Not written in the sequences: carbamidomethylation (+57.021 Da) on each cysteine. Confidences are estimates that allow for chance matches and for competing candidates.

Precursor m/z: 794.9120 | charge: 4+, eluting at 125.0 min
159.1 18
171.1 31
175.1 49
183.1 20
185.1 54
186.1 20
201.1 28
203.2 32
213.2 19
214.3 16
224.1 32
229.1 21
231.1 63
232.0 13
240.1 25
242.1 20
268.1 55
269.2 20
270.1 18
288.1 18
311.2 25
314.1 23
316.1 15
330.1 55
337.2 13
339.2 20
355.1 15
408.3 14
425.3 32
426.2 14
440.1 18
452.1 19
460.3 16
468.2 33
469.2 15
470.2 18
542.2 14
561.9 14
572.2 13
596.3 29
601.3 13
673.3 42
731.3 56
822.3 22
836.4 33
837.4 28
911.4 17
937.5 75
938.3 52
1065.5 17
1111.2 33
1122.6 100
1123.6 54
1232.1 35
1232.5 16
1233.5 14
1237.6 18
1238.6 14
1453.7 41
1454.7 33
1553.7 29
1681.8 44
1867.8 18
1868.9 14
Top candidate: IGTTEVIPGLAEKWEVSEDGKTYTFHLR
Conf.: firm
Next best: -
Chemical formula: C144H222N36O45
Theoretical neutral mass: 3175.6190 Da
Share of listed intensity explained: 46%
Backbone bonds with an ion: 16 of 27
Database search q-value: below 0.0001
Protein match: Dipeptide-binding protein (dppA, P23847)
Taxon: Escherichia coli
Observed mass: 3175.619 Da
Annotated peaks:
159.1 18 imm W
171.1 31 b2
175.1 49 y1
183.1 20 ?
185.1 54 ?
186.1 20 ?
201.1 28 ?
203.2 32 ?
213.2 19 y3^2
214.3 16 ?
224.1 32 ?
229.1 21 ?
231.1 63 ?
232.0 13 ?
240.1 25 ?
242.1 20 ?
268.1 55 ?
269.2 20 ?
270.1 18 ?
288.1 18 y2
311.2 25 ?
314.1 23 ?
316.1 15 ?
330.1 55 ?
337.2 13 y5^2
339.2 20 ?
355.1 15 b4-H2O
408.3 14 y3-NH3
425.3 32 y3
426.2 14 ?
440.1 18 ?
452.1 19 ?
460.3 16 ?
468.2 33 ?
469.2 15 ?
470.2 18 ?
542.2 14 ?
561.9 14 ?
572.2 13 y4
596.3 29 ?
601.3 13 b6
673.3 42 y5
731.3 56 ?
822.3 22 ?
836.4 33 y6
837.4 28 ?
911.4 17 ?
937.5 75 y7
938.3 52 y7+i
1065.5 17 y8
1111.2 33 ?
1122.6 100 y9
1123.6 54 y9+i
1232.1 35 y21^2
1232.5 16 ?
1233.5 14 ?
1237.6 18 y10
1238.6 14 y10+i
1453.7 41 y12
1454.7 33 y12+i
1553.7 29 ?
1681.8 44 y14
1867.8 18 y15
1868.9 14 y15+i

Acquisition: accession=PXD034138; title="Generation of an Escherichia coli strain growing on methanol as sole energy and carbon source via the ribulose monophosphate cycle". The sample under study is from Escherichia coli. The sample: material: cells. Protein cleavage by trypsin. Analysis was carried out on Orbitrap Fusion Lumos. Expect fragment mass errors of up to 0.5 m/z.